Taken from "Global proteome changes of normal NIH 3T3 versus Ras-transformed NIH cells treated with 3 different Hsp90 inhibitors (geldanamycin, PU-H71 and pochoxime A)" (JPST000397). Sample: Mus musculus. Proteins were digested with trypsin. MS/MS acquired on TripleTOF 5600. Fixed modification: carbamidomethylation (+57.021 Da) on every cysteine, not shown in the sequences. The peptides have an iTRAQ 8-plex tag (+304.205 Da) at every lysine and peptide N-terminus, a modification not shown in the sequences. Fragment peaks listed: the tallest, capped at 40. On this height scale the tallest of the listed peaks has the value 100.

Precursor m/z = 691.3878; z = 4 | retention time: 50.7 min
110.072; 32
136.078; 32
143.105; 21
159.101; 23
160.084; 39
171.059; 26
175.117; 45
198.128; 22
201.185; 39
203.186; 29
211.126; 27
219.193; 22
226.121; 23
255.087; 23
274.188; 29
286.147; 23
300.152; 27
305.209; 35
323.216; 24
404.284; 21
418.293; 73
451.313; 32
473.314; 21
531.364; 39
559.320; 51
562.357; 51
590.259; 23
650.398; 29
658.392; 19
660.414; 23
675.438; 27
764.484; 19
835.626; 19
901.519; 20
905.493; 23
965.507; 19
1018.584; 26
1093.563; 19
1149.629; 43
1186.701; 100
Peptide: LLREELQLLQEQGSYVGEVVR
How sure: 90%
Modified residues: only the fixed ones
Chemical formula: C115[13C]7H204N33[15N]O38
Backbone bonds with an ion: 9 of 20
Protein match: 26S proteasome regulatory subunit 8 (Psmc5, P62196)
Position in protein: 58-78
Protein's organism: Mus musculus
Precursor neutral mass: 2761.522 Da
Matched peaks:
- 136.078: Imm-Y
- 175.117: y(1)
- 274.188: y(2)
- 418.293: b(1)
- 559.320: y(5)
- 650.398: b(8)++
- 658.392: y(6)
- 965.507: y(9)
- 1093.563: y(10)
- 1186.701: b(7)